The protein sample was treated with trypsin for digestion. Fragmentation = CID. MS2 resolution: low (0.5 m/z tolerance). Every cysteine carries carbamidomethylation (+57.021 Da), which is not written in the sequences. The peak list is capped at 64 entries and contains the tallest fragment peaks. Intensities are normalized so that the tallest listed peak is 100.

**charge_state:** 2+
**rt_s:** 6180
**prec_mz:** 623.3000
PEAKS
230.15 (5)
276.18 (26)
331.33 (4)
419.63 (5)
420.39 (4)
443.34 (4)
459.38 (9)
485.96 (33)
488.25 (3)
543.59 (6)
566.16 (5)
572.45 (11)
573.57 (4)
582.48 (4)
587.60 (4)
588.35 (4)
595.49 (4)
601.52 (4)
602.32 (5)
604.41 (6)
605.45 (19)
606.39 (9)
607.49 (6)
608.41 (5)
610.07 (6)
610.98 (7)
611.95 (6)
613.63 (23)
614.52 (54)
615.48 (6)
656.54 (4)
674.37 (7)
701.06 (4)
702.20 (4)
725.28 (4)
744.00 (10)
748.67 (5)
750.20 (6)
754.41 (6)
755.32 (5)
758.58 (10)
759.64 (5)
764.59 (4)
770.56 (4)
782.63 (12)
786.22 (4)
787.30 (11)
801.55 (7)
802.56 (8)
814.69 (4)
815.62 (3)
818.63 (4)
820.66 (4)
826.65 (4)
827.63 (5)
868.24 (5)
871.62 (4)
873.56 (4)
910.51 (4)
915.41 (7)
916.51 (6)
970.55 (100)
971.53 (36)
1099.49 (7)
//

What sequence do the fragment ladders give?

From precursor m/z 623.3000 and charge 2+, the neutral mass comes to 1244.585 Da.

In the y series, reading runs from the C-terminus and begins at water plus a proton (19.018):
y 331.33: +312.31 = a gap consistent with R + R
y 459.38: +128.05 = K/Q
y 572.45: +113.07 = L/I
y 758.58: +186.13 = W
y 873.56: +114.98 = D
y 970.55: +96.99 = P
From the final y ion to the whole peptide (MH+): 275.04 = possibly C(+57.02) + D, or F + K/Q, or K/Q + M(+15.99) (order not shown)

b series read N-terminus first; origin at a proton (1.007):
b2 276.18: +275.17 = possibly C(+57.02) + D, or F + K/Q, or K/Q + M(+15.99) (order not shown)
b4 488.25: +212.07 = possibly D + P, or L/I + V (order not shown)
b5 674.37: +186.12 = W
b6 787.30: +112.93 = L/I
b7 915.41: +128.11 = K/Q
b9 1099.49: +184.08 = possibly A + L/I, or P + S (order not shown)
Subtract the last b ion from the whole peptide (MH+, less water): 128.09 = K/Q

The steps fix [gap 275.17]PDWL(K/Q)[gap 184.08](K/Q), where a mass stands for residues that they leave open. L is written for L/I.

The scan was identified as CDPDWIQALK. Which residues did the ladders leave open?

- C(cam)D: calculated 275.058, observed 275.17
- AL: calculated 184.121, observed 184.08
Calculated mass 1244.586 Da; observed 1244.585 Da.

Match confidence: 99%
Identified fragments:
y3 331.33
y4 459.38
y5 572.45
y6 758.58
y7 873.56
y8 970.55
y8²⁺ 485.96
b2 276.18
b4 488.25
b5 674.37
b6 787.30
b7 915.41
b9 1099.49
parent-H2O²⁺ 614.52
y5 isotope 573.57
y6 isotope 759.64
y8 isotope 971.53